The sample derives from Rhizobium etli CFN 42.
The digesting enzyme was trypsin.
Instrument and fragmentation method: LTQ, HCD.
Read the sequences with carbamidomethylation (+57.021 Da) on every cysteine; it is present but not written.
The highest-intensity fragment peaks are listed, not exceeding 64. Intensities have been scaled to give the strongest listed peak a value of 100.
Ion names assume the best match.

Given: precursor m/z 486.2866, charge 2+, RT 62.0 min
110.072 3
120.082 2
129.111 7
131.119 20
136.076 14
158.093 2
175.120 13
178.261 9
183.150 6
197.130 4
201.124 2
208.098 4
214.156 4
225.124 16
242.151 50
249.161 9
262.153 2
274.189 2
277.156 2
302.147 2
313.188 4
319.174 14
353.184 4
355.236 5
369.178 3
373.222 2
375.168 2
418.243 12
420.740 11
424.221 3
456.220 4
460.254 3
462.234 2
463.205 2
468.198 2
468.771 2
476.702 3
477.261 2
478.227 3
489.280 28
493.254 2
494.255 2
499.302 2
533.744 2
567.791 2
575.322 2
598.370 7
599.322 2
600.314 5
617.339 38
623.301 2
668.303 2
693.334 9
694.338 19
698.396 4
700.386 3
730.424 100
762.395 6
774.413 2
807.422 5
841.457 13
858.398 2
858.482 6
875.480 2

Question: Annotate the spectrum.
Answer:
* 730.424 = y7+
* 242.151 = b2+
* 617.339 = y6+
* 489.280 = y5+
* 225.124 = b2-NH3+
* 319.174 = y3+
* 175.120 = y1+
* 841.457 = y8-NH3+
* 418.243 = y4+
* 420.740 = y8-H2O++
* 858.482 = y8+
* 355.236 = b3+
* 600.314 = y6-NH3+
* 214.156 = a2+
* 313.188 = LQA internal
* 158.093 = y1-NH3+
* 262.153 = y2+
* 302.147 = y3-NH3+

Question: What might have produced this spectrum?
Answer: LQLQAVGSR
Certainty: 0.99
Also possible: none close

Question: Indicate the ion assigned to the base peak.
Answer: The ion y7+ accounts for m/z 730.424: the last 7 residues (LQAVGSR), charge 1+.

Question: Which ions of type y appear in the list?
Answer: y1, y2, y3, y4, y5, y6, y7 and y8.

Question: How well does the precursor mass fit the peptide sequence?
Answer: Calculated m/z 486.2853 implies an error of +2.7 ppm.

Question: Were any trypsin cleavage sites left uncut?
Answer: Zero.